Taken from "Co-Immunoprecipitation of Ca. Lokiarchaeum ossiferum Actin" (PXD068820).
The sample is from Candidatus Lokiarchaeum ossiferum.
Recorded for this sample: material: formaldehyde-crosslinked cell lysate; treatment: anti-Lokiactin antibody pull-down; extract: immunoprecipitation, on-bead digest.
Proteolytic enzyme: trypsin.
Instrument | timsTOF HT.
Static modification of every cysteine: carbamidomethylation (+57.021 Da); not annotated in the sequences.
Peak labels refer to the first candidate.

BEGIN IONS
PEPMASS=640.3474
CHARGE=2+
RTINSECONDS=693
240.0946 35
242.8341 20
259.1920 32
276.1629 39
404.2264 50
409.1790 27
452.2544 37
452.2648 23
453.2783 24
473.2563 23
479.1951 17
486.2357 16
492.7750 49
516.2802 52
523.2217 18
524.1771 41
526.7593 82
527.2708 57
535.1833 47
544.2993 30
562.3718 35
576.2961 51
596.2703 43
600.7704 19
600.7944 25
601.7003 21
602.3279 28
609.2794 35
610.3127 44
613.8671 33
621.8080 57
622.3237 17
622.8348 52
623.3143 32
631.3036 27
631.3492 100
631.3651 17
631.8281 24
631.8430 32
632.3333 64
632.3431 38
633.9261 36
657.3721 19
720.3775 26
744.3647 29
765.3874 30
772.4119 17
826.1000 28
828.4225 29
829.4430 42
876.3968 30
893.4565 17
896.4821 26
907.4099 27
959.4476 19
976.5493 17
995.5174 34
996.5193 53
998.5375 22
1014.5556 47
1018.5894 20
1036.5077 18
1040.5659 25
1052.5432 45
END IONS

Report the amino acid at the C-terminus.
Arginine [R].

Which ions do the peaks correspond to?
276.16: y2
404.23: y4
452.26: b4
526.76: y11++
576.30: y12++
623.31: b6
631.35: prec-H2O++
631.83: prec-NH3++
657.37: y7
720.38: b7
828.42: y9
1052.54: y11

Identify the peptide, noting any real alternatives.
KVSHGNPGVGATR (prob. 0.98)